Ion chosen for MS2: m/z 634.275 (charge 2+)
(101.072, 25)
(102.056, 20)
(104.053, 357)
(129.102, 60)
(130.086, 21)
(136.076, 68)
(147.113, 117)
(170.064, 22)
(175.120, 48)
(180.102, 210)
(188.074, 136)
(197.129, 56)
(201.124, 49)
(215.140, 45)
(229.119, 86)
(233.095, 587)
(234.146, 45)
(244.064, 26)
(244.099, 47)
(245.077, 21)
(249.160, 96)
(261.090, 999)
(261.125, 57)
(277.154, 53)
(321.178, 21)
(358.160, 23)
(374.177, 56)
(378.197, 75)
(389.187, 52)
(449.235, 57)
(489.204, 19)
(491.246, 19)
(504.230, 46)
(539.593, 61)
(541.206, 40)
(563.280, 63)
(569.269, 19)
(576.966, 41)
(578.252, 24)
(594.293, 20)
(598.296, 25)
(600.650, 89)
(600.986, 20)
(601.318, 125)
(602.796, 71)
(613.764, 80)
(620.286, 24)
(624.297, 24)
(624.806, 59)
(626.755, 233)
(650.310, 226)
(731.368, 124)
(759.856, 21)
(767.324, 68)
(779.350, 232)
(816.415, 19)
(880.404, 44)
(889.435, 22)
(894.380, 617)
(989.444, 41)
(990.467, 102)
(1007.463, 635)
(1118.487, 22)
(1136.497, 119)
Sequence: MEIDESNAGSSK
Chance of being right: 99%
Alternatives: none
Mods: none; Formula: C49H82N14O23S; Bonds covered: 11 of 11; Organism: Homo sapiens; Residues the ladder does not order: none
Fragment annotation: 147.113 [y1] | 234.146 [y2] | 321.178 [y3] | 378.197 [y4] | 449.235 [y5] | 563.280 [y6] | 650.310 [y7] | 779.350 [y8] | 894.380 [y9] | 1007.463 [y10] | 504.230 [y10++] | 1136.497 [y11] | 261.090 [b2] | 374.177 [b3] | 489.204 [b4] | 129.102 [y1-H2O] | 130.086 [y1-NH3] | 989.444 [y10-H2O] | 1118.487 [y11-H2O] | 233.095 [a2] | 201.124 [int. ID-CO] | 229.119 [int. ID] | 245.077 [int. DE] | 358.160 [int. EID] | 102.056 [immonium E] | 104.053 [immonium M]

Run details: In terms of species, the sample is from Homo sapiens. Protease: trypsin. The peptide ions were fragmented by HCD.